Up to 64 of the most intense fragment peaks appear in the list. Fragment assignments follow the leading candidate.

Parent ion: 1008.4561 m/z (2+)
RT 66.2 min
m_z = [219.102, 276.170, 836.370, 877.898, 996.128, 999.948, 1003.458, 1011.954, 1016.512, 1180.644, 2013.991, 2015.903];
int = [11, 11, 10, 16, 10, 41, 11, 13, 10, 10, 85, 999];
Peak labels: y14++ 877.898, parent-NH3++ 999.948, parent+ 2015.903
Call: NFKDNDYSFEGELFYK
How sure: toss-up
Runners-up: -
Neutral mass: 2014.898 Da

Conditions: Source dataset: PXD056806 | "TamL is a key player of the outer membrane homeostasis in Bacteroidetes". The analysed material came from Flavobacterium johnsoniae. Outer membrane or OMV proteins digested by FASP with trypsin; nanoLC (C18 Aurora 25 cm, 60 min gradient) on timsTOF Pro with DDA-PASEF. Experimental condition: medium: CYE medium. Digestion was done with trypsin. The instrument was timsTOF Pro.